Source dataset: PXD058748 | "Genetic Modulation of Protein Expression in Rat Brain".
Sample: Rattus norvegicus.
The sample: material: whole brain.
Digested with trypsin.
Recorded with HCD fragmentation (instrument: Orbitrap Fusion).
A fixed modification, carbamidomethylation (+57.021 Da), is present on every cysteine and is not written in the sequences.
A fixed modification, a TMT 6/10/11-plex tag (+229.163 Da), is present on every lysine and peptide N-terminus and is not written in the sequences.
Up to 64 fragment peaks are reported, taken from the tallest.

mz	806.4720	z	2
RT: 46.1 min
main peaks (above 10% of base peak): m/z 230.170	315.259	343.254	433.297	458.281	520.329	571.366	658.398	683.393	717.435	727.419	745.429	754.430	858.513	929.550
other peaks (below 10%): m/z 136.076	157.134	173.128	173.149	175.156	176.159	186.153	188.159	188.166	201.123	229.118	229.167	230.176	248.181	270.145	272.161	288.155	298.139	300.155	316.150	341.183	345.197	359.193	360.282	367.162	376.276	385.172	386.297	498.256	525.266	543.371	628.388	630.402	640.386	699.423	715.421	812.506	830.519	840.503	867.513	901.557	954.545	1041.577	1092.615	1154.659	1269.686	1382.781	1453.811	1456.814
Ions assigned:
- 230.170: cleaved tag
- 458.281: b2
- 745.429: b5
- 315.259: a1
- 343.254: b1
- 520.329: y3
- 658.398: b4
- 433.297: y2
- 727.419: b5-H2O
- 683.393: y4
- 858.513: b6
- 571.366: b3
- 929.550: b7
- 754.430: y5
- 717.435: a5
- 376.276: y1
- 830.519: a6
- 840.503: b6-H2O
- 201.123: internal LS
- 543.371: a3
- 270.145: internal LSS-H2O
- 1041.577: y8
- 630.402: a4
- 640.386: b4-H2O
- 867.513: y6
- 1154.659: y9
- 954.545: y7
- 136.076: imm Y
- 173.128: internal LS-CO
- 359.193: internal SSLA
- 229.118: internal DL
- 1092.615: b8
- 901.557: a7
- 316.150: internal DLS
- 1269.686: y10
- 298.139: internal DLS-H2O
- 272.161: internal SLA
- 288.155: internal LSS
Rank 1: LDLSSLAYSGK
Probability correct: 99%
Could also be: n/a
Molecular formula: C67[13C]8H124N14[15N]2O22
Calculated mass: 1610.9285 Da
Share of listed intensity explained: 86%
Bond coverage: 10 of 10
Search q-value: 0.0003
Protein: Frataxin, mitochondrial (Fxn, D3ZYW7)
Position in protein: 196-206
Taxon: Rattus norvegicus
Precursor neutral mass: 1610.929 Da
Order not shown by the fragments: none